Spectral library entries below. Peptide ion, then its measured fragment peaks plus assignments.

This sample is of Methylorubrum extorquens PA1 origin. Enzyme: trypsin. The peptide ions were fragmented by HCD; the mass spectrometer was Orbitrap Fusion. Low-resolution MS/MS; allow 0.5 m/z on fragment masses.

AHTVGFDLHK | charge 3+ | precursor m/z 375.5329
110.2 29
120.1 100 imm. F
121.2 8
129.2 19
130.2 12
136.1 11
147.1 14 y1+
155.2 9
156.1 14
166.0 12
169.2 12
173.1 35
177.2 6
181.1 10 a2+
182.2 7
191.2 12
192.1 11
197.2 6
199.1 12 y3++
201.2 6
209.1 34 b2+
210.1 7
217.2 6
218.2 5
223.1 5
234.1 6
239.1 9
242.4 4
248.1 10
249.1 6
251.1 19
252.1 6
266.1 20 y2-H2O+
267.2 5
269.1 6
276.1 4
284.1 31 y2+
285.1 6
289.0 6
292.1 11 b3-H2O+
294.2 4
310.1 15 b3+
320.1 8
330.4 8 y5++
348.1 8
349.1 6
359.0 7
366.2 17
379.1 6
395.3 7
397.3 11 y3+
417.7 5
420.3 5
423.2 12
438.2 5
448.3 15
466.3 11 b5+
494.3 5 y4-H2O+
505.3 5
512.2 20 y4+
513.3 5 y4+ 13C
570.3 6
716.4 9 y6+
717.5 6
ID confidence: firm

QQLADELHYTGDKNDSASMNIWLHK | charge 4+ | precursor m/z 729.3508
110.3 10 imm. H
129.2 15 b2++ or y1-H2O+
159.1 8 imm. W
212.2 7
240.1 23 b2-NH3+
257.1 10 b2+
284.1 13 y2+
301.1 7
325.1 7
353.2 11 b3-NH3+
397.1 10 y3+
459.3 16
515.5 7
538.3 7 b5-H2O+
565.2 8 y4-H2O+
583.4 7 y4+
591.7 8
594.6 12
600.3 8
608.8 7
644.9 8
670.1 7
671.9 9
678.0 9
696.6 12
707.1 16
717.1 10
720.8 28
721.6 8
725.1 100 prec-H2O++++
726.1 23
735.3 7
750.2 8 b13++
772.4 11 y13++
780.4 10 b7-H2O+
782.2 10
787.9 12
810.6 9 y6+
811.6 7
820.0 7
826.0 30
843.8 14
849.4 69 y22+++
850.1 22
860.1 10
881.0 7
882.5 7
886.9 28 y23+++
887.8 16
900.4 17
908.9 13 y16++ or b16++
909.7 17
925.8 8
935.3 9
982.0 14
990.8 11 y17++
1028.6 8 y8+
1029.7 8
1059.4 11 y18++
1066.4 7
1099.7 10 y9+
1101.5 9
1116.2 12
1186.6 11 y10+
ID confidence: firm

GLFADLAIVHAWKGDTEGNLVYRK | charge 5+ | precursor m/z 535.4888
120.1 100 imm. F
121.1 9
129.2 7 y1-H2O+
141.1 9
143.2 60 a2+
157.1 14
171.0 15 b2+
173.2 7
185.2 9
191.1 22
201.2 28
219.1 11
221.1 25
229.0 7
273.2 8
281.0 24
299.0 18
300.2 26 b3-H2O+
303.2 10 y2+
308.2 7
325.2 9
334.1 13
338.2 12
353.1 7
415.1 9
418.0 8
425.2 10
466.3 23 y3+
467.1 7 y3+ 13C
475.3 7 b13+++
502.9 15
515.1 7
530.2 14
531.9 12
540.4 8
541.1 7
565.3 10 y4+
592.3 37 y15+++
625.3 15 y16+++
657.6 13
662.8 32 y17+++
675.2 9
680.6 13
682.5 8
686.4 24
687.4 15
717.1 11
724.4 26 y19+++
732.1 11
756.8 15
762.4 9
763.0 20
781.3 10
782.2 8
786.4 8 y21+++
787.2 16
819.4 20 y14++
846.6 9
849.7 9 y7+
887.9 31 y15++
888.7 8
937.2 15 y16++
978.5 9 y8+
1029.3 9 y18++
ID confidence: firm

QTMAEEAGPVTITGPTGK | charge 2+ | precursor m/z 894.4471
129.2 17 y1-H2O+
130.2 16
171.1 13
175.1 14
185.1 33
201.2 18
212.1 15 b2-H2O+
213.1 20 b2-NH3+
230.1 14 b2+
232.1 23
284.1 21
302.0 15
361.1 13 b3+
387.3 17
414.3 16 b4-H2O+
432.2 25 b4+
456.2 13
459.3 26 y5+
484.2 16
498.6 17
513.6 35
528.4 15
544.2 22 b5-NH3+
560.3 34 y6+
561.3 17
619.7 24
657.0 21
663.7 14
682.0 15
690.0 15
708.8 18
715.3 16
736.4 16
743.3 30 b7-H2O+
762.5 13
771.5 15
774.5 16 y8+
789.7 13
791.7 14
795.7 16
801.4 15
802.5 16
818.7 18
825.9 15
842.2 16
851.5 46
861.3 19
872.3 15
876.5 17
885.7 100 prec-H2O++
889.8 13
897.0 16
916.5 22
918.8 13
929.1 16
970.7 29 y10+
971.6 14 y10+ 13C
1027.6 59 y11+
1092.0 16
1098.6 44 y12+
1106.2 27
1135.4 30
1227.6 24 y13+
1356.9 13
ID confidence: firm